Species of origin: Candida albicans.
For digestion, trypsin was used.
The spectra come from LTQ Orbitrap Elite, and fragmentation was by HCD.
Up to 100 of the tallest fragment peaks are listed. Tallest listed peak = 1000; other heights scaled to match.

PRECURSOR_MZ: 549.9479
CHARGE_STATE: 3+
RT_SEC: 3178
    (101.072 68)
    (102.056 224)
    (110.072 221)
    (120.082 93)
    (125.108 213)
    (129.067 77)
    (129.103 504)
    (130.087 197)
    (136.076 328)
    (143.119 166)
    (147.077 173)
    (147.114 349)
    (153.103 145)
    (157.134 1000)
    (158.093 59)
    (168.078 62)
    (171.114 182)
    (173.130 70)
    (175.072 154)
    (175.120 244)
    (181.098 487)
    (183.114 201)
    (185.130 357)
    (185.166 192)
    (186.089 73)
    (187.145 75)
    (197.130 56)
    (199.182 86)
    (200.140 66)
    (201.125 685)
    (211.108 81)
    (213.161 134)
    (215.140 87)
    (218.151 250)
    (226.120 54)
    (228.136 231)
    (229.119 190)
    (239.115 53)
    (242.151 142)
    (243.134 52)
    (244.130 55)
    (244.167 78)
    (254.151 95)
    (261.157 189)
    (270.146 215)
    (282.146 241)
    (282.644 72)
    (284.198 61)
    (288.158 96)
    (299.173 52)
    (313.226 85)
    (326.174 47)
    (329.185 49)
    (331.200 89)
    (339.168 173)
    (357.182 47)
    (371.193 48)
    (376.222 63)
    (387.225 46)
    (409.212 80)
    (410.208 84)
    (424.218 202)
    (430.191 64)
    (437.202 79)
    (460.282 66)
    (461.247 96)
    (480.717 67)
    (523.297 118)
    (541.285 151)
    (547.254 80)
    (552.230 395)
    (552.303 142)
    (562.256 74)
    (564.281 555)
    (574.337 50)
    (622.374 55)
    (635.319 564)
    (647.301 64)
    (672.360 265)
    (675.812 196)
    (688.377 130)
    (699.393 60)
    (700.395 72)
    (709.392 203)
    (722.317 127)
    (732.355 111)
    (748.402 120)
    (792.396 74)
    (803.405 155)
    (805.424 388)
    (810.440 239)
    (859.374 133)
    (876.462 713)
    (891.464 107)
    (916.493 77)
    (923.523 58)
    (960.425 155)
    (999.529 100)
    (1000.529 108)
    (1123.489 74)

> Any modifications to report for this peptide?
Yes, the peptide carries carbamidomethylation on C10.

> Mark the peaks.
mz,ion
147.114,y1 +K
218.151,y2 +A
376.222,y4 +SA
722.317,y7 +C(+57.02)GE
859.374,y8 +H
430.191,y8^2
960.425,y9 +T
480.717,y9^2
1123.489,y10 +Y
647.301,y12^2 +GL
675.812,y13^2 +G
732.355,y14^2 +I
185.130,b2 +AI
129.103,y1-18
130.087,y1-17
200.140,y2-18
201.125,y2-17
244.130,y5-18^2
157.134,a2
228.136,IGG internal
284.198,IIG internal
102.056,Imm-E
110.072,Imm-H
136.076,Imm-Y

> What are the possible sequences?
AIIGGLYTHC(+57.02)GESAAK (prob. 99%)

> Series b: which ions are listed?
b2.

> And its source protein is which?
Mitochondrial 54S ribosomal protein YmL3 (MRPL3, Q5A798), residues 263 to 278.

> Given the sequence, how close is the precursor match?
From the calculated m/z, 549.9435, an error of +8.0 ppm follows.